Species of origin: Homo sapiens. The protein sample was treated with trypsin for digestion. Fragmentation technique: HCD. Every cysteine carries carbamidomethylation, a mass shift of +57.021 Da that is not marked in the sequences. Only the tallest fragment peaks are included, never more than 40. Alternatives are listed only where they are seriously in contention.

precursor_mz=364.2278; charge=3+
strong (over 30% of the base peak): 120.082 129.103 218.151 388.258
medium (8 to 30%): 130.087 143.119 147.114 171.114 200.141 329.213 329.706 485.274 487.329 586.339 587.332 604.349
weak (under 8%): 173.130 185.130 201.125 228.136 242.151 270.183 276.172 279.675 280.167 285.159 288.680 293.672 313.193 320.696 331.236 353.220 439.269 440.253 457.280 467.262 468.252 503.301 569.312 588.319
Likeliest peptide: FKLNTVGIAK, 99%
Bond coverage: 7 of 9; Protein's organism: Homo sapiens; Measured neutral mass: 1089.662 Da; Residues the ladder does not order: F1-K2, L3-N4
Fragment assignments:
- y1, 147.114
- y2, 218.151
- y3, 331.236
- y4, 388.258
- y5, 487.329
- b2, 276.172
- b4, 503.301
- b5, 604.349
- y1-H2O, 129.103
- y1-NH3, 130.087
- y2-H2O, 200.141
- y2-NH3, 201.125
- b5-H2O, 586.339
- b5-H2O++, 293.672
- internal GI-CO, 143.119
- internal GI, 171.114
- internal IA, 185.130
- internal LN, 228.136
- internal GIA, 242.151
- internal VGI, 270.183
- internal KLNT, 457.280
- imm F, 120.082